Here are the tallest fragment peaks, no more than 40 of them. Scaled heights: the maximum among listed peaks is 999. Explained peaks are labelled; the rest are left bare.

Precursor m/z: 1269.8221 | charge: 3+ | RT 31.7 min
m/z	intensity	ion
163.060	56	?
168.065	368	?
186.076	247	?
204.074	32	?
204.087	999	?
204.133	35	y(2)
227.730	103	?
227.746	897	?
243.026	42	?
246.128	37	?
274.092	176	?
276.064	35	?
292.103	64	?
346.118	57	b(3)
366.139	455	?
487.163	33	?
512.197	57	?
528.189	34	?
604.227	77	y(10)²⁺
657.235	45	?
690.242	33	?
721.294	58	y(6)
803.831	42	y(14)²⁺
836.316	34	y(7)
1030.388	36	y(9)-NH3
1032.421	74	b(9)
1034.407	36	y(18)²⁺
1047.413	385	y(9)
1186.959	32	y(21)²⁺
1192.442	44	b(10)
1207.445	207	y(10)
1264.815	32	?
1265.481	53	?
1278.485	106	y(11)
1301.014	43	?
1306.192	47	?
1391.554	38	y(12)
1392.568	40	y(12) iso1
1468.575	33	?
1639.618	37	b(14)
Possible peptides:
#1 GQC(+57.02)LDGQC(+57.02)IC(+57.02)DQGFTGEDC(+57.02)SQLAC(+57.02)PNDC(+57.02)NDQGK [highly likely, 90%]
Modifications: carbamidomethylation on C3, carbamidomethylation on C8, carbamidomethylation on C10, carbamidomethylation on C19, carbamidomethylation on C24 and carbamidomethylation on C28; Elemental formula: C146H227N47O61S6; Theoretical neutral mass: 3806.4430 Da; Precursor error: +0.4 ppm; Share of listed intensity explained: 25%; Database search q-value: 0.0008; Order not fixed by the main ion series: G1-C3, L4-I9, D11-Q12, G13-F14, G16-C19, S20-Q21, P25-N26, C28-Q31, G32-K33

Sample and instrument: Proteolysis was carried out with trypsin. Fragmented by HCD.